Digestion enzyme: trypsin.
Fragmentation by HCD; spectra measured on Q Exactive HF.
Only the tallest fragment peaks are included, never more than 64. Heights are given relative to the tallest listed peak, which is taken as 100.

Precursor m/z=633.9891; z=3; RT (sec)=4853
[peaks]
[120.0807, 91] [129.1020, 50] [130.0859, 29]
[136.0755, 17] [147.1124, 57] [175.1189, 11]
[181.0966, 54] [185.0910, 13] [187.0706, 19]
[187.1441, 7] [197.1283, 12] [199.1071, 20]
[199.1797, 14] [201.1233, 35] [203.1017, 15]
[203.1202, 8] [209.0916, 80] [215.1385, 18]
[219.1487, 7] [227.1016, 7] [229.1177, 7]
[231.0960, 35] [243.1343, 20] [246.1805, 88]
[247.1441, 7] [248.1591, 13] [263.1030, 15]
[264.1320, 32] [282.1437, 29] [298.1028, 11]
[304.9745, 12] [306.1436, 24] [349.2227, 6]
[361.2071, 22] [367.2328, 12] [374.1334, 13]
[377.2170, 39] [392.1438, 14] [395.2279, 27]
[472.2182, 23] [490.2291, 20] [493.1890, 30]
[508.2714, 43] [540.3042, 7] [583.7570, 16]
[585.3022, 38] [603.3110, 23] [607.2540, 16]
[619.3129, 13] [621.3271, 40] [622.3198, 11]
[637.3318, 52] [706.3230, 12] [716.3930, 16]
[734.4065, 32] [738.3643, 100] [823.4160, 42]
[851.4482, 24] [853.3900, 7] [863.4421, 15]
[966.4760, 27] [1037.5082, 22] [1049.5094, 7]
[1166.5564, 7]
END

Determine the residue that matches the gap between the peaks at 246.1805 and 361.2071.
Observed 115.0266, residue mass 115.0269, matched to aspartate (D).

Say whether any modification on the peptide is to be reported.
None.

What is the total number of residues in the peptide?
17 amino acid residues.

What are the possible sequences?
EPPPSLLEADLTEFDVK, probability 0.99

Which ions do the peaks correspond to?
F immonium (120.0807), y1-18 (129.1020), y1-17 (130.0859), y1 (147.1124), int. PS (185.0910), int. AD (187.0706), int. LT-28 (187.1441), int. LT-18 (197.1283), a2 (199.1071), int. SL (201.1233), int. TE-28 (203.1017), b2-18 (209.0916), int. LT (215.1385), b2 (227.1016), int. DL (229.1177), int. TE (231.0960), int. LE (243.1343), y2 (246.1805), int. FD (263.1030), int. PPS-18 (264.1320), int. PPS (282.1437), b3-18 (306.1436), y3 (361.2071), int. EFD-18 (374.1334), int. EFD (392.1438), int. PPSL (395.2279), b5-18 (490.2291), int. TEFD (493.1890), y4 (508.2714), int. PSLLE (540.3042), b6-18 (603.3110), y5-18 (619.3129), b6 (621.3271), b7-18 (716.3930), b7 (734.4065), y6 (738.3643), y7 (851.4482), b8 (863.4421), y8 (966.4760), y9 (1037.5082), b10 (1049.5094), y10 (1166.5564)

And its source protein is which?
Patatin-like phospholipase domain-containing protein 7 (Pnpla7, A2AJ88), residues 137 to 153.

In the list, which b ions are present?
b2, b6, b7, b8 and b10.